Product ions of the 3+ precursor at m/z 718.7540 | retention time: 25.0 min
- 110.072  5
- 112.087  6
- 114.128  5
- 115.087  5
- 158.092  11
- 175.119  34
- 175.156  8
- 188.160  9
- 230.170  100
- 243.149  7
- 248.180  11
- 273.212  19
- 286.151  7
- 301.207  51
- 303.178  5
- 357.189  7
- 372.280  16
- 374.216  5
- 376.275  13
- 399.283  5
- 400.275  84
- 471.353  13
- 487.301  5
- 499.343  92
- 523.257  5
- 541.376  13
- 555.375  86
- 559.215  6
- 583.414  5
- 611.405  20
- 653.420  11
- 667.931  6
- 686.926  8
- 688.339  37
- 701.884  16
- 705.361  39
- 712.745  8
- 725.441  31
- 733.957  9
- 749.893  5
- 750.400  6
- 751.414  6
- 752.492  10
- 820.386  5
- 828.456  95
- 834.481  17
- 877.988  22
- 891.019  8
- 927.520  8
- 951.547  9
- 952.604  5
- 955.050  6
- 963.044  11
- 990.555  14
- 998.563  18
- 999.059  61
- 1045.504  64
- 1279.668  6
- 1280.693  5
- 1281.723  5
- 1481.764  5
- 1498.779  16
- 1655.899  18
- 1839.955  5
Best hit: [TMT6plex]-AVVPGVK[TMT6plex]PQDW[Dioxidation]IAGAR
Posterior probability: 0.90
PTMs: a TMT 6/10/11-plex tag on the N-terminus, a TMT 6/10/11-plex tag on K7 and dioxidation on W11 | Chemical formula: C92[13C]8H162N24[15N]2O26 | Mass error: +1.8 ppm | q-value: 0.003 | Protein: Endoplasmic reticulum membrane protein complex subunit 7 (EMC7, E1C0R9) | Precursor neutral mass: 2153.240 Da
Fragment assignments: Imm-R-NH3 (112.087), y1-NH3 (158.092), y1 (175.119), whole tag (230.170), a1 (273.212), y3-NH3 (286.151), b1 (301.207), y3 (303.178), y4-NH3 (357.189), a2 (372.280), y4 (374.216), b2 (400.275), a3 (471.353), y5 (487.301), b3 (499.343), y9++ (523.257), b7++ (555.375), int PQDW[Dioxidation] (559.215), int PGVK[TMT6plex] (611.405), b5 (653.420), b9++ (667.931), y6-NH3 (688.339), y10++ (701.884), y6 (705.361), p-H2O+++ (712.745), b10++ (725.441), y11++ (751.414), b6 (752.492), y7 (820.386), y13++ (828.456), b11++ (834.481), y14++ (877.988), b12++ (891.019), y15++ (927.520), b14++ (955.050), b15++ (990.555), y9 (1045.504), y13 (1655.899)

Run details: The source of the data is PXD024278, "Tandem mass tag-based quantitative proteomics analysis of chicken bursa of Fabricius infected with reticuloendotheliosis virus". The sample originates from Gallus gallus. Conditions of this sample: strain: specific-pathogen-free chicken; material: bursa of Fabricius; fraction: 5. For digestion, trypsin was used. Instrument: Q Exactive Plus (fragmentation by HCD).